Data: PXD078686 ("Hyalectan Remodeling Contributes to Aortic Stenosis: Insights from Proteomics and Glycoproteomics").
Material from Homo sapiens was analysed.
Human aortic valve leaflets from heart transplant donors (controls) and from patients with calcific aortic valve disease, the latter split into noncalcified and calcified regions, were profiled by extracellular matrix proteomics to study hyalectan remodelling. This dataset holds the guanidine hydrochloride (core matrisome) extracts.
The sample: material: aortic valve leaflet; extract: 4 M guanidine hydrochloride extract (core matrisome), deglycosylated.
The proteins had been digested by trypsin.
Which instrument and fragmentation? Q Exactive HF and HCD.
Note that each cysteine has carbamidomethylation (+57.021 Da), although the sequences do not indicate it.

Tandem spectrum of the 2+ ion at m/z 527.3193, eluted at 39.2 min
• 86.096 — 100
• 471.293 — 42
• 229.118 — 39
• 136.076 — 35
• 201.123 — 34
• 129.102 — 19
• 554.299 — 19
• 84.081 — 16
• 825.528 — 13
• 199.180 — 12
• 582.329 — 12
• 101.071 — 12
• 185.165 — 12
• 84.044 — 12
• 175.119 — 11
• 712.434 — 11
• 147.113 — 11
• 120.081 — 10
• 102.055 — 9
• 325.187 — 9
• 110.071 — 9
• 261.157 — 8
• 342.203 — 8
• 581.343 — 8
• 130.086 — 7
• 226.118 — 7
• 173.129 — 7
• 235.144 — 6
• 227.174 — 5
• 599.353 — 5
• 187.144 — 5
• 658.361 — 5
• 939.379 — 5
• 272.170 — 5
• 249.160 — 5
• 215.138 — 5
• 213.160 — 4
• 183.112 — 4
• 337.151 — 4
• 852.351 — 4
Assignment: VELIQPGAVK
Posterior probability: 99%
Lower-ranked matches: -
Mods: none
Calculated mass: 1052.6230 Da
Error: +1.0 ppm
Cleavages seen: 5 of 9
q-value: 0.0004
Organism: Homo sapiens
Neutral mass: 1052.624 Da
What each peak is:
84.044 → imm(E-18)
84.081 → imm(K-17)
86.096 → imm(L/I)
101.071 → imm(Q)
102.055 → imm(E)
129.102 → y1-18
130.086 → y1-17
147.113 → y1
199.180 → internal LI-28
201.123 → a2
226.118 → internal QP
227.174 → internal LI
229.118 → b2
325.187 → internal PGAV
342.203 → b3
471.293 → y5
582.329 → y6-17
599.353 → y6
712.434 → y7
825.528 → y8